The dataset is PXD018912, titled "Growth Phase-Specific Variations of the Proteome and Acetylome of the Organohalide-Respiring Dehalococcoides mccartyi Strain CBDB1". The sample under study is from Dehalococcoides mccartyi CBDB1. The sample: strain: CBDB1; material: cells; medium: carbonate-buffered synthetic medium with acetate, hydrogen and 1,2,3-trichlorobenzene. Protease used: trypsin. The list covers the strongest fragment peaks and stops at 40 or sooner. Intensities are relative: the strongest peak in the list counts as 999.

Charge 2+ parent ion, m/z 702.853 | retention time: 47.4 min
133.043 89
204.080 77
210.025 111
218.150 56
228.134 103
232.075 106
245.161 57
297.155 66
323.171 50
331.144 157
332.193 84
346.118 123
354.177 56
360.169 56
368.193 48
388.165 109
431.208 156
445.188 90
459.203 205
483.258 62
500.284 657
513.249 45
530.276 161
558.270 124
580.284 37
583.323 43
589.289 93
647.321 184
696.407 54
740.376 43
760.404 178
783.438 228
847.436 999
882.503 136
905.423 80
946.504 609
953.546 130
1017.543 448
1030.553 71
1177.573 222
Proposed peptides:
1. GGIC(+57.02)AVSLM(+15.99)PANAK [about even, 50%]
2. GGIC(+57.02)AVSIM(+15.99)PANAK [about even, 50%]
I/L variants: identical fragment masses.
Precursor neutral mass: 1403.691 Da
Assigned peaks for the leading candidate: 218.150 -> y(2); 332.193 -> y(3); 500.284 -> y(5); 647.321 -> y(6); 760.404 -> y(7); 847.436 -> y(8); 946.504 -> y(9); 1017.543 -> y(10); 1177.573 -> y(11); 589.289 -> y(11)²⁺; 228.134 -> b(3); 388.165 -> b(4); 459.203 -> b(5); 558.270 -> b(6); 905.423 -> b(9); 483.258 -> y(5)-NH3; 583.323 -> y(6)-CH4SO; 696.407 -> y(7)-CH4SO; 783.438 -> y(8)-CH4SO; 882.503 -> y(9)-CH4SO; 953.546 -> y(10)-CH4SO; 580.284 -> y(11)-H2O²⁺; 740.376 -> b(8)-H2O; 360.169 -> a(4); 431.208 -> a(5); 530.276 -> a(6); 204.080 -> int(C(+57.02)A-CO); 232.075 -> int(C(+57.02)A); 331.144 -> int(GIC(+57.02)); 354.177 -> int(PANA); 133.043 -> C(cam) immonium